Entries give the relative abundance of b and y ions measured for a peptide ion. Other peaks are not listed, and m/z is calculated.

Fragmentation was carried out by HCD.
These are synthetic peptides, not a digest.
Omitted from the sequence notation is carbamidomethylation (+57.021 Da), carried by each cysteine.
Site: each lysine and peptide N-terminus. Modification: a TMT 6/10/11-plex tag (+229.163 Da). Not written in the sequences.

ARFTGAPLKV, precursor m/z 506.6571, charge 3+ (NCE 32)
229.16/20.0% b2++
302.69/5.0% b3++
343.24/85.0% y4++
353.22/5.0% b4++
381.73/13.0% b5++
417.25/60.0% b6++
465.77/25.0% b7++
475.34/83.0% y2
522.31/24.0% b8++
588.43/38.0% y3
685.48/100.0% y4
756.52/9.0% y5
762.45/6.0% b5
813.54/9.0% y6
833.48/36.0% b6
914.59/5.0% y7
1043.62/7.0% b8
1061.66/7.0% y8

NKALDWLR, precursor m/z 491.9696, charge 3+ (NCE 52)
175.12/100.0% y1
288.20/9.0% y2
344.21/25.0% b1
351.24/21.0% b2++
386.76/19.0% b3++
443.30/10.0% b4++
474.28/50.0% y3
500.81/34.0% b5++
589.31/5.0% y4
701.47/3.0% b2
702.39/3.0% y5
773.43/2.0% y6
1000.62/1.0% b5

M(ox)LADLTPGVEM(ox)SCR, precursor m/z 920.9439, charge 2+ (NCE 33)
175.12/50.0% y1
335.15/30.0% y2
377.21/100.0% b1
422.18/30.0% y3
490.29/40.0% b2
561.33/30.0% b3
569.22/30.0% y4
676.35/100.0% b4
789.44/50.0% b5
890.49/90.0% b6
951.40/80.0% y8
1052.45/20.0% y9
1165.53/50.0% y10
1280.56/20.0% y11
1351.60/10.0% y12

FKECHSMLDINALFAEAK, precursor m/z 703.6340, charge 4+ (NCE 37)
376.28/50.0% y1
387.55/2.0% b5+++
397.73/3.0% y5++
416.56/11.0% b6+++
432.27/3.0% b3++
447.31/68.0% y2
460.24/7.0% b7+++
497.93/9.0% b8+++
512.29/2.0% b4++
536.28/100.0% b9+++
573.97/22.0% b10+++
576.36/61.0% y3
580.82/12.0% b5++
596.99/7.0% y14+++
611.98/62.0% b11+++
624.33/16.0% b6++
635.66/49.0% b12+++
647.39/61.0% y4
689.85/18.0% b7++
746.40/16.0% b8++
794.46/42.0% y5
803.91/87.0% b9++
860.45/22.0% b10++
863.54/2.0% b3
907.55/4.0% y6
917.47/38.0% b11++
952.99/28.0% b12++
978.58/2.0% y7
1009.53/4.0% b13++

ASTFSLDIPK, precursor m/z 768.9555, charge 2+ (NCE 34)
301.21/15.0% b1
376.28/16.0% y1
388.24/10.0% b2
473.33/100.0% y2
489.29/13.0% b3
586.41/50.0% y3
636.36/11.0% b4
701.44/10.0% y4
723.39/13.0% b5
814.52/6.0% y5
836.47/7.0% b6
901.56/9.0% y6
951.50/79.0% b7
1048.62/6.0% y7
1064.58/26.0% b8
1149.67/3.0% y8
1236.70/5.0% y9

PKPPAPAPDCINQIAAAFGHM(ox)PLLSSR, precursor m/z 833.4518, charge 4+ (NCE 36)
175.12/16.0% y1
262.15/4.0% y2
342.74/17.0% b2++
349.18/12.0% y3
391.27/5.0% b3++
462.27/7.0% y4
475.32/63.0% b5++
478.75/9.0% y8++
507.26/6.0% y9++
523.84/5.0% b6++
559.36/100.0% b7++
580.80/7.0% y10++
651.83/4.0% y12++
665.40/47.0% b9++
672.40/65.0% y6
684.48/26.0% b2
687.35/4.0% y13++
745.42/77.0% b10++
801.96/58.0% b11++
819.44/13.0% y7
838.12/3.0% b20+++
858.98/47.0% b12++
919.49/2.0% b22+++
923.01/52.0% b13++
956.50/8.0% y8
979.55/11.0% b14++
1001.50/4.0% y18++
1013.52/19.0% y9
1015.07/9.0% b15++
1050.59/9.0% b16++
1086.11/6.0% b17++
1107.54/4.0% y20++
1117.71/19.0% b7
1160.59/18.0% y10
1188.15/3.0% b19++
1191.59/3.0% y22++
1231.63/11.0% y11
1302.66/12.0% y12
1373.70/14.0% y13

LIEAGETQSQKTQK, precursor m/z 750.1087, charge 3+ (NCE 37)
343.25/100.0% b1
376.28/57.1% y1
456.34/42.8% b2
481.82/14.3% y4++
504.33/28.6% y2
585.38/57.1% b3
589.37/28.6% y6++
605.38/42.8% y3
656.42/28.6% b4
703.92/28.6% y8++
713.44/14.3% b5
796.95/28.6% y10++
822.47/28.6% b11++
832.47/57.1% y11++
842.48/28.6% b6
896.99/57.1% y12++
953.54/57.1% y13++
1177.73/14.3% y6

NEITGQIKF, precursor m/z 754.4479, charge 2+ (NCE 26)
344.21/13.0% b1
473.26/39.0% b2
523.34/32.0% y2
586.34/33.0% b3
636.43/13.0% y3
671.91/100.0% b8++
687.39/20.0% b4
744.41/6.0% b5
764.49/5.0% y4
821.51/26.0% y5
872.47/21.0% b6
922.56/45.0% y6
985.55/22.0% b7
1035.64/32.0% y7
1164.68/12.0% y8

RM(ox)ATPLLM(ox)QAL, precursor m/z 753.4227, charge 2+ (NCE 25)
132.10/3.0% y1
203.14/2.0% y2
331.20/8.0% y3
386.27/3.0% b1
458.27/2.0% b6++
478.23/9.0% y4
514.81/7.0% b7++
588.33/19.0% b8++
591.32/3.0% y5
604.34/3.0% b3
652.36/63.0% b9++
687.88/100.0% b10++
704.40/1.0% y6
705.39/16.0% b4
801.45/13.0% y7
802.44/4.0% b5
902.50/2.0% y8
915.53/4.0% b6
1028.61/8.0% b7
1175.65/5.0% b8

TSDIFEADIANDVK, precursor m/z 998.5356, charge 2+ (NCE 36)
331.22/14.0% b1
376.28/41.0% y1
418.25/7.0% b2
475.34/74.0% y2
533.28/100.0% b3
590.37/11.0% y3
646.36/29.0% b4
704.41/17.0% y4
775.45/22.0% y5
793.43/20.0% b5
888.54/29.0% y6
922.47/29.0% b6
993.51/12.0% b7
1003.56/8.0% y7
1074.60/17.0% y8
1108.54/52.0% b8
1203.64/11.0% y9
1221.62/15.0% b9
1292.66/8.0% b10
1350.71/14.0% y10
1406.70/5.0% b11
1463.79/10.0% y11
1521.73/21.0% b12
1578.82/1.0% y12
1620.80/4.0% b13
1665.85/4.0% y13

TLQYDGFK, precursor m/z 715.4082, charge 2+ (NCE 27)
331.22/32.0% b1
376.28/22.0% y1
444.30/28.0% b2
523.34/4.0% y2
572.36/29.0% b3
580.37/100.0% y3
695.39/16.0% y4
735.42/11.0% b4
850.45/57.0% b5
858.46/17.0% y5
907.47/2.0% b6
986.51/11.0% y6
1054.54/5.0% b7
1099.60/9.0% y7

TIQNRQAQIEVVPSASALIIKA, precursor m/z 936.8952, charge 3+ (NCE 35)
331.22/3.0% b1
421.76/3.0% b5++
444.30/2.0% b2
447.31/22.0% y2
485.79/1.0% b6++
521.30/2.0% b7++
560.40/27.0% y3
572.36/3.0% b3
585.33/13.0% b8++
600.38/3.0% y10++
641.88/9.0% b9++
673.48/18.0% y4
706.40/100.0% b10++
755.93/69.0% b11++
786.57/11.0% y5
805.46/54.0% b12++
853.99/1.0% b13++
857.60/5.0% y6
897.51/3.0% b14++
933.03/2.0% b15++
944.63/8.0% y7
976.54/3.0% b16++
1012.06/4.0% b17++
1015.67/3.0% y8
1041.60/1.0% b7
1068.60/4.0% b18++
1102.70/4.0% y9
1125.14/2.0% b19++
1169.66/1.0% b8
1199.76/29.0% y10
1239.73/1.0% y21++
1282.74/2.0% b9
1298.82/3.0% y11
1397.89/1.0% y12
1411.79/4.0% b10
1510.85/3.0% b11
1609.92/6.0% b12

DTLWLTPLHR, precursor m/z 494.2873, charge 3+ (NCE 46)
175.12/45.0% y1
261.66/7.0% y4++
312.18/20.0% y2
345.20/41.0% b1
425.26/18.0% y3
446.24/100.0% b2
522.31/48.0% y4
559.33/86.0% b3
623.36/13.0% y5
736.45/6.0% y6
745.41/18.0% b4
858.49/2.0% b5

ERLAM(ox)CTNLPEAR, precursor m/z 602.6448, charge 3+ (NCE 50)
175.12/79.0% y1
236.63/5.0% y4++
246.16/100.0% y2
258.16/34.0% b2++
314.70/5.0% b3++
350.22/9.0% b4++
359.21/20.0% b1
375.20/9.0% y3
423.74/3.0% b5++
472.25/45.0% y4
503.75/1.0% b6++
515.31/7.0% b2
554.28/1.0% b7++
585.34/10.0% y5
628.40/2.0% b3
699.38/13.0% y6
800.43/14.0% y7
960.46/5.0% y8